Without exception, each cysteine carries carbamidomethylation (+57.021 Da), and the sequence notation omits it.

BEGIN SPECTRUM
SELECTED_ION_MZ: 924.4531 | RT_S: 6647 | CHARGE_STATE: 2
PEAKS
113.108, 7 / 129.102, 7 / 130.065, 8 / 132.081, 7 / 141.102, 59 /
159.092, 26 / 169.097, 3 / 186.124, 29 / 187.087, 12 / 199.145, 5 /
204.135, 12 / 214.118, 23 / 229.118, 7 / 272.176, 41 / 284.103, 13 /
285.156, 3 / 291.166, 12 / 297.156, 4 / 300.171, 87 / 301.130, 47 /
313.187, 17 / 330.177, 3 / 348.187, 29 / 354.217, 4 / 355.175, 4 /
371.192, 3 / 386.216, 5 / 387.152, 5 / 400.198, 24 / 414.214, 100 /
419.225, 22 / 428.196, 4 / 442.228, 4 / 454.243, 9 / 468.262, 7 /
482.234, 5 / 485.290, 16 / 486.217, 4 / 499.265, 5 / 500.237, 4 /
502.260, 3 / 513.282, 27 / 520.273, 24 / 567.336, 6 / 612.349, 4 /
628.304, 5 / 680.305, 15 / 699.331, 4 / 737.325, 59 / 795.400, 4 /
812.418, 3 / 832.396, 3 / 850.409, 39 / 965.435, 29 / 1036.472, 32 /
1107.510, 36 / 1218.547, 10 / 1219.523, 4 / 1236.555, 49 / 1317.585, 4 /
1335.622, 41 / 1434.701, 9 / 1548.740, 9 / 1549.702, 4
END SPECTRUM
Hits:
1) IWNVVEAADIGCTAGSGK, probability 99%
Modifications: only the fixed ones | Molecular formula: C79H126N22O27S | Calculated monoisotopic mass: 1846.8883 Da | Precursor error: +1.8 ppm | Share of listed intensity explained: 84% | Bond coverage: 15 of 17 | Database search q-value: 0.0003 | Protein match: Complement C3 (C3, A0A8C0NYP3) | Protein's organism: Canis lupus | Order taken from the database: I1-W2, G17-K18
Ions assigned: 129.102 y1-H2O, 159.092 immonium W, 186.124 y2-H2O, 199.145 internal VV, 204.135 y2, 214.118 internal NV, 229.118 internal VE, 272.176 a2, 291.166 y3, 300.171 b2, 301.130 internal WN, 313.187 internal NVV, 330.177 y4-H2O, 348.187 y4, 371.192 internal VEAA, 386.216 a3, 387.152 internal EAAD, 400.198 internal WNV, 414.214 b3, 419.225 y5, 442.228 internal NVVE, 485.290 a4, 499.265 internal WNVV, 502.260 y6-H2O, 513.282 b4, 520.273 y6, 612.349 b5, 680.305 y7, 737.325 y8, 795.400 b7-NH3, 832.396 y9-H2O, 850.409 y9, 965.435 y10, 1036.472 y11, 1107.510 y12, 1218.547 y13-H2O, 1219.523 y13-NH3, 1236.555 y13, 1335.622 y14, 1434.701 y15, 1548.740 y16

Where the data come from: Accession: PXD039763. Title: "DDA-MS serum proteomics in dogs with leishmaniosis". The sample was prepared from Canis lupus familiaris. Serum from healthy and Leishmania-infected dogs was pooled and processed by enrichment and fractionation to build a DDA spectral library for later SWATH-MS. Pooled serum digested with trypsin, optionally ProteoMiner-enriched or SCX-fractionated (100, 200, 400 mM NH4HCO3); iRT peptides added; nanoLC 120 min gradient, Q Exactive Plus DDA Top10. Sample details: material: serum; extract: SCX elution 100 mM NH4HCO3. Digestion was done with trypsin.